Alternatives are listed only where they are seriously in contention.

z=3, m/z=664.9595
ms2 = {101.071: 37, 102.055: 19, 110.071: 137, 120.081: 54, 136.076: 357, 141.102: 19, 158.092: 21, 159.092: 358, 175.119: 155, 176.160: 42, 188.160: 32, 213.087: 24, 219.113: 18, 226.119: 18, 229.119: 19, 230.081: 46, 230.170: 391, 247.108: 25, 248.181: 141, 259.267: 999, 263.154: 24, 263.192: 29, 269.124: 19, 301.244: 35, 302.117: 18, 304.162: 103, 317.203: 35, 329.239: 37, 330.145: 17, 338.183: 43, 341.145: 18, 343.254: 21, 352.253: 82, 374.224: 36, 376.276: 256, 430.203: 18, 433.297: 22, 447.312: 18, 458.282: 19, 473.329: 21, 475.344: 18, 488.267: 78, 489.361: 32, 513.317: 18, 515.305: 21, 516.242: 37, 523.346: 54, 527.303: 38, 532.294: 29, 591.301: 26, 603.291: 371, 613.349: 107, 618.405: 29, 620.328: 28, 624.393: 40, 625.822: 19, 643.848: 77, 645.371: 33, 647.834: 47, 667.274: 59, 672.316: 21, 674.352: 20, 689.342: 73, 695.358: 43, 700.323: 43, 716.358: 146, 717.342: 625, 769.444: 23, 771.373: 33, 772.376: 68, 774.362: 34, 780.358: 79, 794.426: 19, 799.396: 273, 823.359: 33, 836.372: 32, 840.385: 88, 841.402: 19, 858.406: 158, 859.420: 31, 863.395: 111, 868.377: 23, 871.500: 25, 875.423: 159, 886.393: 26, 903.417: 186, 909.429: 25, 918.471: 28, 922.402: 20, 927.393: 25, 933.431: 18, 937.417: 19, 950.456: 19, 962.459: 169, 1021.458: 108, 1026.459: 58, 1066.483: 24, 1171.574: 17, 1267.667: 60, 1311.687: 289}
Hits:
* [+229.1629]-SGNDNWYM[+15.9949]LSM[+15.9949]EER (near certain)
Chemical formula: C80[13C]4H126N21[15N]O30S2
Calculated mass: 1991.8556 Da
Error: +0.5 ppm
Intensity explained: 43%
Backbone bonds with an ion: 11 of 13
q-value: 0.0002
From protein: Coproheme decarboxylase (chdC, P39645)
Organism: Bacillus subtilis
Measured neutral mass: 1991.857 Da
Residues the ladder does not order: S10-E12
Interpreted peaks:
- imm. E, 102.06
- imm. Y, 136.08
- y(1)-17, 158.09
- imm. W, 159.09
- y(1), 175.12
- whole tag, 230.17
- y(2), 304.16
- b(1), 317.20
- b(2), 374.22
- b(3), 488.27
- y(4)-64, 516.24
- b(4), 603.29
- y(5), 667.27
- a(5), 689.34
- y(6)-64, 716.36
- b(5), 717.34
- y(6), 780.36
- y(7)-64, 863.40
- a(6), 875.42
- b(6)-17, 886.39
- b(6), 903.42
- y(7), 927.39
- y(8)-64, 1026.46
- b(7), 1066.48
Looks chimeric with: [+229.1629]-SGSAYVPIDPEHPIQR (3+), giving y(4) 513.32, b(4) 532.29, b(5) 695.36, b(6) 794.43

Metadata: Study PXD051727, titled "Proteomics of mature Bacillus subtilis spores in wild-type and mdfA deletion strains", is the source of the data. The sample material stems from Bacillus subtilis PY79. Experimental condition: strain: PY79; material: mature spores; extract: high pH reversed-phase peptide fraction; fraction: 2. The protease here was trypsin. MS used: Orbitrap Fusion.